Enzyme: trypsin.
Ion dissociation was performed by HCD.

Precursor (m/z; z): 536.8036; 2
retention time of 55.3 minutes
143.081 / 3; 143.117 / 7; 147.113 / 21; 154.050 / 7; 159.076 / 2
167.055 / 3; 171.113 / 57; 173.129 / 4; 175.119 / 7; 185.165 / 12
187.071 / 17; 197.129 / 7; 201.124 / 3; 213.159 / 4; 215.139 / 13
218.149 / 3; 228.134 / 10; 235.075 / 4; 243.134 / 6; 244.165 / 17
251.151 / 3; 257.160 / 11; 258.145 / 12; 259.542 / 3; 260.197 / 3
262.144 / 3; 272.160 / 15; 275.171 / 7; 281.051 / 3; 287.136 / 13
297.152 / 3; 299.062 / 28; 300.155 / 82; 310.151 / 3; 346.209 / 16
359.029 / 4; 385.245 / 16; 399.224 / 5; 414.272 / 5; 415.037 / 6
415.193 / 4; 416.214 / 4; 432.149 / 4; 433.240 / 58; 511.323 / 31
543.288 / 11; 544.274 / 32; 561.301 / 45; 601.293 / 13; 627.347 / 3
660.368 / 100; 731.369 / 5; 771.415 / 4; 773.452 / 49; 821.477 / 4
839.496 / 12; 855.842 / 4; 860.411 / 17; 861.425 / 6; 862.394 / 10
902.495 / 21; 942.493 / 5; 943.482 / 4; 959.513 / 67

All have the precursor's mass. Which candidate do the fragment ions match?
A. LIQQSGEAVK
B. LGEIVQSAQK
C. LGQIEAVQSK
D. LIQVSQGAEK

Choice B, LGEIVQSAQK. Ion matches (b and y): 3 for A, 11 for B, 4 for C and 3 for D.

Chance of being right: 99%
Labelled peaks: 143.117 [a2], 147.113 [y1], 159.076 [internal SA], 171.113 [b2], 185.165 [internal IV-28], 187.071 [internal GE], 213.159 [internal IV], 215.139 [internal EI-28], 228.134 [internal VQ], 243.134 [internal EI], 257.160 [y2-18], 258.145 [y2-17], 272.160 [a3], 275.171 [y2], 287.136 [internal QSA], 300.155 [b3], 346.209 [y3], 399.224 [internal GEIV], 415.193 [internal QSAQ], 416.214 [y4-17], 433.240 [y4], 543.288 [y5-18], 544.274 [y5-17], 561.301 [y5], 660.368 [y6], 773.452 [y7], 902.495 [y8], 942.493 [y9-17], 959.513 [y9]